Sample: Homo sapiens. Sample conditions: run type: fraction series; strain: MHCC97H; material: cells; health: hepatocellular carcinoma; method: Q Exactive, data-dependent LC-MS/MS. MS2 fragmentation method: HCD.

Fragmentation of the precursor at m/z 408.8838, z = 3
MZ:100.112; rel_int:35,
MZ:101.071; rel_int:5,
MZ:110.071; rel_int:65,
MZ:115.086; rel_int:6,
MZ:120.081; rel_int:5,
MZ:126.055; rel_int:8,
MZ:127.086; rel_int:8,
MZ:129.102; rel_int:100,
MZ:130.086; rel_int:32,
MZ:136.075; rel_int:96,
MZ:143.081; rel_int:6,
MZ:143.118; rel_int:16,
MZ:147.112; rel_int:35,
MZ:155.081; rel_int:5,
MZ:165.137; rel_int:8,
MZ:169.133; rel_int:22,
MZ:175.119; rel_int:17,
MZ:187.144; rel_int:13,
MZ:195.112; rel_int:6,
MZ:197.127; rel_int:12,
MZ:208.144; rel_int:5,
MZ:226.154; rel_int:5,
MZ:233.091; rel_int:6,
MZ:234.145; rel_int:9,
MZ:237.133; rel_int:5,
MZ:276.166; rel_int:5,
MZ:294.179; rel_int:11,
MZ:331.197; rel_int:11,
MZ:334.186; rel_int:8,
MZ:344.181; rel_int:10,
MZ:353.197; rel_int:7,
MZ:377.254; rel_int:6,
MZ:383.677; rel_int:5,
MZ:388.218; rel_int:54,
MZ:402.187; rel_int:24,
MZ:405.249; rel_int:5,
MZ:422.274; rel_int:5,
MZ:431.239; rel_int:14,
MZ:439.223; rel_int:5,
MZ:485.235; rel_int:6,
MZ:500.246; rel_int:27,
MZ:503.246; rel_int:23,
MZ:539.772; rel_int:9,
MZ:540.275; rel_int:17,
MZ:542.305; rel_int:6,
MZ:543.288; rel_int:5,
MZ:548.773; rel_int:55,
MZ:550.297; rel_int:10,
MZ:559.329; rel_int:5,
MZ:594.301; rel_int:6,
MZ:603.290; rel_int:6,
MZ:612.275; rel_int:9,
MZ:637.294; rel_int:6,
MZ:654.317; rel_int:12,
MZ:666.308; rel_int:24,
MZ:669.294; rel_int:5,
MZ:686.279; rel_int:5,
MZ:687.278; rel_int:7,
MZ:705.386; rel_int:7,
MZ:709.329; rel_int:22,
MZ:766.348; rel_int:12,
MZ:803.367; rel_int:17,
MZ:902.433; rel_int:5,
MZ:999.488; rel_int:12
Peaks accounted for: 147.112 -> y1; 234.145 -> y2; 331.197 -> y3; 388.218 -> y4; 503.246 -> y5; 666.308 -> y6; 803.367 -> y7; 402.187 -> y7++; 902.433 -> y8; 999.488 -> y9; 500.246 -> y9++; 548.773 -> y10++; 226.154 -> b2; 422.274 -> b4; 559.329 -> b5; 539.772 -> b10++; 129.102 -> y1-H2O; 130.086 -> y1-NH3; 485.235 -> y5-H2O; 208.144 -> b2-H2O; 405.249 -> b4-NH3; 542.305 -> b5-NH3; 127.086 -> int GP-CO; 155.081 -> int GP; 169.133 -> int PV-CO; 195.112 -> int PP; 197.127 -> int PV; 237.133 -> int VH; 294.179 -> int PPV; 334.186 -> int PVH; 431.239 -> int PPVH; 594.301 -> int PPVHY; 612.275 -> int PVHYN[Deamidated]; 669.294 -> int PVHYN[Deamidated]G; 709.329 -> int PPVHYN[Deamidated]; 110.071 -> imm. H; 136.075 -> imm. Y
Peptide call: KPPVHYN[Deamidated]GPSK - 0.99
Mods: deamidation on N7 | Molecular formula: C56H85N15O16 | Monoisotopic mass: 1223.6299 Da | Error: -0.2 ppm | Bond coverage: 10 of 10 | Source protein: Double-stranded RNA-specific adenosine deaminase (ADAR, P55265) | Location: 433-443 | Organism: Homo sapiens | Residues the ladder does not order: none